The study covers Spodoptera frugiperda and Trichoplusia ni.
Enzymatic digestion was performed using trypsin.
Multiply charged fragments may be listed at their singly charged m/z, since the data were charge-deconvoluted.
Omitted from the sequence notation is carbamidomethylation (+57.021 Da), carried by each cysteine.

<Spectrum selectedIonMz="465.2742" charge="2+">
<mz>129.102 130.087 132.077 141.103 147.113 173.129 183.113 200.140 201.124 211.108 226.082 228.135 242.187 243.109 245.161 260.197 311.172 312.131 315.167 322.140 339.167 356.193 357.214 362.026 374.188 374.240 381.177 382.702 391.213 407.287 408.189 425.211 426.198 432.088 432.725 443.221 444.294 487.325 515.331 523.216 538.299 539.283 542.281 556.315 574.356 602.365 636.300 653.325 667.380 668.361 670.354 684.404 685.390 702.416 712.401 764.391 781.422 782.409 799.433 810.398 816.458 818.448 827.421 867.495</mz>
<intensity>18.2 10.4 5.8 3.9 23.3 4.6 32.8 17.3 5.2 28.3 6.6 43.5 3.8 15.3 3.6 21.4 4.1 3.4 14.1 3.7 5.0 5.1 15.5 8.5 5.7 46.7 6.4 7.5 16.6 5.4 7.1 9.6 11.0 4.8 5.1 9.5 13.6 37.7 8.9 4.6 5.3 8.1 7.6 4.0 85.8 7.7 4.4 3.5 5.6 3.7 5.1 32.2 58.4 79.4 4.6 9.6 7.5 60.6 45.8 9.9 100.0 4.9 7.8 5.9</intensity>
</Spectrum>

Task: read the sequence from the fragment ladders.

Converting the precursor at m/z 465.2742 (2+) to neutral mass gives 928.534 Da.

From a start of water plus a proton (19.018), the y ions read from the C-terminal end:
y1 147.113: +128.095 = K
y2 260.197: +113.084 = L/I
y3 374.240: +114.043 = N
y4 487.325: +113.085 = L/I
y5 574.356: +87.031 = S
y6 702.416: +128.060 = Q
y7 816.458: +114.042 = N
From the final y ion to the whole peptide (MH+): 113.08 = L/I

Stepping through the b ions from the N-terminus, beginning from a proton (1.007):
b2 228.135: +227.128 = a gap that could be A + R, or L/I + N, or Q + V
b3 356.193: +128.058 = Q
b4 443.221: +87.028 = S
b5 556.315: +113.094 = L/I
b6 670.354: +114.039 = N
What is left from the last b ion to MH+ less water: 241.18 = a gap that could be K + L/I

The peptide matched here is LNQSLNLK; its mass is calculated as 928.534 Da. These steps cannot tell L from I.

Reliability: high
Peak assignments: {"y1-H2O": 129.102, "y1-NH3": 130.087, "y1": 147.113, "int. SL-CO": 173.129, "int. SL-H2O": 183.113, "a2": 200.140, "int. SL": 201.124, "b2-NH3": 211.108, "b2": 228.135, "y2-H2O": 242.187, "int. NQ": 243.109, "y2": 260.197, "int. SLN": 315.167, "b3-NH3": 339.167, "b3": 356.193, "y3-NH3": 357.214, "y3": 374.240, "b4-H2O": 425.211, "b4-NH3": 426.198, "b4": 443.221, "y4": 487.325, "b5-H2O": 538.299, "b5-NH3": 539.283, "b5": 556.315, "y5": 574.356, "b6-NH3": 653.325, "b6": 670.354, "y6-H2O": 684.404, "y6-NH3": 685.390, "y6": 702.416, "y7-NH3": 799.433, "y7": 816.458}